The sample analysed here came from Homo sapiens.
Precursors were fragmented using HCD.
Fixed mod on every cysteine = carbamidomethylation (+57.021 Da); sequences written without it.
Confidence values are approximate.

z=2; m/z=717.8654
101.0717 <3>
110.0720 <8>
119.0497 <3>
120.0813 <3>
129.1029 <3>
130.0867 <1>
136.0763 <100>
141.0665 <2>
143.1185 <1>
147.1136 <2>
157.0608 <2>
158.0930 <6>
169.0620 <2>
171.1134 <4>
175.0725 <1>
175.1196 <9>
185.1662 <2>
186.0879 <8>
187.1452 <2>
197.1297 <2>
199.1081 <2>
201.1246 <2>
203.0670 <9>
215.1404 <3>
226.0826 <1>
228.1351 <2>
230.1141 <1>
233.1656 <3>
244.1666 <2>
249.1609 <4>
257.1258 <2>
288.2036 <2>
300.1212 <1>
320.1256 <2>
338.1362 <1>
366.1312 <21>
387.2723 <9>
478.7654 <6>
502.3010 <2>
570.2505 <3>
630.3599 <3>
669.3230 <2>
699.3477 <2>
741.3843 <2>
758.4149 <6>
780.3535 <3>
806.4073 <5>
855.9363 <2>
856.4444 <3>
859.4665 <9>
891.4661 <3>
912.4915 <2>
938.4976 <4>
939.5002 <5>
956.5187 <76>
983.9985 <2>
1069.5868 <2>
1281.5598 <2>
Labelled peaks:
  175.1196 y1
  288.2036 y2
  387.2723 y3
  502.3010 y4
  630.3599 y5
  758.4149 y6
  859.4665 y7
  956.5187 y8
  478.7654 y8²⁺
  203.0670 b2
  366.1312 b3
  158.0930 y1-NH3
  741.3843 y6-NH3
  939.5002 y8-NH3
  175.0725 a2
  338.1362 a3
  171.1134 PT-CO internal
  199.1081 PT internal
  230.1141 TQ internal
  257.1258 QQ internal
  570.2505 PTQQD internal
  669.3230 PTQQDV internal
  101.0717 imm. Q
  136.0763 imm. Y
Peptide call: SN[+0.9840]YIPTQQDVLR, almost certain
Formula: C62H99N17O22 | Cleavages seen: 10 of 11 | Protein: Guanine nucleotide-binding protein G(i) subunit alpha-3 (GNAI3, P08754) | Taxon: Homo sapiens | Order taken from the database: S1-N2